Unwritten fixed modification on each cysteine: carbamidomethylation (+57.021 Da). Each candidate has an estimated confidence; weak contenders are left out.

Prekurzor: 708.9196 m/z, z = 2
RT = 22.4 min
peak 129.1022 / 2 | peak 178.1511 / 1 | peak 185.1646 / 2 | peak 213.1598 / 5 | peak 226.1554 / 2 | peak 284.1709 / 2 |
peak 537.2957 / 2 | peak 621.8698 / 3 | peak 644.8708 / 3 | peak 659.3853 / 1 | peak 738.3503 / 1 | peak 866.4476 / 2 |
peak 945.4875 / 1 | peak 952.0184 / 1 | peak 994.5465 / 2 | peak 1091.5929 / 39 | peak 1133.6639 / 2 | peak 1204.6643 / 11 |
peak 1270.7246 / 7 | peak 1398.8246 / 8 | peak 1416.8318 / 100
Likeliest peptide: VLLPKKTESHHK (confident, 99%)
PTMs: none; Formula: C64H109N19O17; Matched intensity: 85%; Bond coverage: 8 of 11; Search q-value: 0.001
Fragment assignments: 129.1022: y1-H2O | 185.1646: a2 | 213.1598: b2 | 284.1709: y2 | 537.2957: y9-H2O++ | 659.3853: y11++ | 738.3503: y6 | 866.4476: y7 | 994.5465: y8 | 1091.5929: y9 | 1133.6639: b10 | 1270.7246: b11 | 1416.8318: precursor

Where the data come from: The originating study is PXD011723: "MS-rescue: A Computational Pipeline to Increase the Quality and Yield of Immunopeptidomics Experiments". The sample analysed here came from Homo sapiens. Measurement was carried out with no protease digestion. The instrument in this experiment was Orbitrap Fusion Lumos.